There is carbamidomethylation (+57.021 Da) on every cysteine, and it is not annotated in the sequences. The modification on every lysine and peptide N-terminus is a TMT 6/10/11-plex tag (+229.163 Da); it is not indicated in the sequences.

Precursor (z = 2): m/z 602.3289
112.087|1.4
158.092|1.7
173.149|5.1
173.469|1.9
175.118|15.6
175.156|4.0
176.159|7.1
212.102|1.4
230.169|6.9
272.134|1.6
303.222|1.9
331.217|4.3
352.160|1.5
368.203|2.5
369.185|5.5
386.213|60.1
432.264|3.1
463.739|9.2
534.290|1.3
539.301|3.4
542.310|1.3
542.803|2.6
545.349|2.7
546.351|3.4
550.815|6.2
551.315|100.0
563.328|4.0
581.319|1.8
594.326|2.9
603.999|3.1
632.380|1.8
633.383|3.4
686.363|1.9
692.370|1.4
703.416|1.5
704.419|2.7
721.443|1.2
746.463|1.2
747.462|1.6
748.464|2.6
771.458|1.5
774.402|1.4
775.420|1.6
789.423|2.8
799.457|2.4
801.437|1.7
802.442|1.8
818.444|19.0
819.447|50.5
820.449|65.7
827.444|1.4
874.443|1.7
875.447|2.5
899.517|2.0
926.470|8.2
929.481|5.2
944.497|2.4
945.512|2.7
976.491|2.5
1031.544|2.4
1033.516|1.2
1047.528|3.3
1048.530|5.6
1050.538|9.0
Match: TTLSADPNR
Certainty: 0.99
PTMs: only the fixed ones
Error: -2.1 ppm
Neutral mass: 1202.643 Da
Ion assignments:
112.09: imm R-17
158.09: y1-17
175.12: y1
230.17: intact tag
272.13: y2-17
303.22: a1
331.22: b1
368.20: y3-18
369.19: y3-17
386.21: y3
432.26: b2
545.35: b3
632.38: b4
703.42: b5
818.44: b6

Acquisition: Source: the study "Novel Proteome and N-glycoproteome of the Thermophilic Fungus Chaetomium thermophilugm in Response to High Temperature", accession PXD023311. Material from Thermochaetoides thermophila was analysed. Proteins were proteolysed with trypsin. Mass spectrometer: Q Exactive Plus. Fragmentation method: HCD.